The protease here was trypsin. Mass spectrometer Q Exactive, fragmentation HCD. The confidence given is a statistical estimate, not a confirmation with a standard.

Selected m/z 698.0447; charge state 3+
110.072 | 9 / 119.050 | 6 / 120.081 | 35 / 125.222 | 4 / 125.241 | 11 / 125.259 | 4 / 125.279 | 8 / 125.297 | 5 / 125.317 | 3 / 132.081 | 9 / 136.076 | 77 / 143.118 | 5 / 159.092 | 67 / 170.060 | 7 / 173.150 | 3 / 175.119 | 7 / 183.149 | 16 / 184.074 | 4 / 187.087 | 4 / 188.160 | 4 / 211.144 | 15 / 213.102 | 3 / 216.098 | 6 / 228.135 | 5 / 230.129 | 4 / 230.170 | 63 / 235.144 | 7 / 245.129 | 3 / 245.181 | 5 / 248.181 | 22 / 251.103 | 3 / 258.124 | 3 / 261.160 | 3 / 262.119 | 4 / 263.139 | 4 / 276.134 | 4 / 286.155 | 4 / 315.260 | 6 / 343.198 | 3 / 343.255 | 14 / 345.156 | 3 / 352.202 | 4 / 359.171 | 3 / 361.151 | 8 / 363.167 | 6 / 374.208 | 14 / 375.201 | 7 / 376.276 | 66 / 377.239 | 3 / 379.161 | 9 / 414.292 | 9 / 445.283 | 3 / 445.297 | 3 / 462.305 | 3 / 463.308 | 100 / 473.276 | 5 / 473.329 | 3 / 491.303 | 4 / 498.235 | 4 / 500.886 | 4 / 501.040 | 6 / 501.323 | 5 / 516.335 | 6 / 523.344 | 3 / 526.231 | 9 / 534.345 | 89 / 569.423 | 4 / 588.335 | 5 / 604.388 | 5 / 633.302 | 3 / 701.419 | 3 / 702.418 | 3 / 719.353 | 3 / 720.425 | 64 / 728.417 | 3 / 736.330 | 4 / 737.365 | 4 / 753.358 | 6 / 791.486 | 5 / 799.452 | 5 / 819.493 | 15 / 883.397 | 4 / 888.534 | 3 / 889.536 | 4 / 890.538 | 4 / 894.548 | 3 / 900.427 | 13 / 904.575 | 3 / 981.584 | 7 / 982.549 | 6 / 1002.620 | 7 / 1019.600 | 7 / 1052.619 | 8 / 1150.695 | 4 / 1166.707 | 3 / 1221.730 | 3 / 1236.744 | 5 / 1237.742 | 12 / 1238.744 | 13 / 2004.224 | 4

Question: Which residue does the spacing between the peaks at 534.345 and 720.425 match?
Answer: The gap is 186.080, which matches tryptophan (W), residue mass 186.079.

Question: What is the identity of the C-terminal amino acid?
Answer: K, lysine.

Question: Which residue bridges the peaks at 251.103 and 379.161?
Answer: The distance between the peaks is 128.058, which fits the residue mass of glutamine (Q), 128.059.

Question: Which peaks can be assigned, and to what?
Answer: 376.276 [y1] | 463.308 [y2] | 534.345 [y3] | 720.425 [y4] | 819.493 [y5] | 982.549 [y6] | 251.103 [b2] | 379.161 [b3] | 526.231 [b4] | 753.358 [b6] | 900.427 [b7] | 445.297 [y2-H2O] | 516.335 [y3-H2O] | 702.418 [y4-H2O] | 352.202 [y4-NH3^2] | 588.335 [y8-NH3^2] | 361.151 [b3-H2O] | 736.330 [b6-NH3] | 883.397 [b7-NH3] | 498.235 [a4] | 183.149 [int PI-CO] | 211.144 [int PI] | 216.098 [int SQ] | 228.135 [int IN] | 230.129 [int WA-CO] | 235.144 [int YV-CO] | 245.129 [int FP] | 258.124 [int WA] | 261.160 [int FI] | 262.119 [int NF] | 263.139 [int YV] | 276.134 [int QF] | 286.155 [int VW] | 345.156 [int WAS] | 359.171 [int NFP] | 363.167 [int SQF] | 374.208 [int PIY] | 375.201 [int FIN] | 473.276 [int PIYV] | 120.081 [imm F] | 136.076 [imm Y] | 159.092 [imm W] | 230.170 [intact tag]

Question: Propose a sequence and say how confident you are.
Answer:
* YSQFINFPIYVWASK(tmt) | very strong, 99%

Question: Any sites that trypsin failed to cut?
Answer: No site was missed.

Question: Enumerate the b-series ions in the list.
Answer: b2, b3, b4, b6 and b7.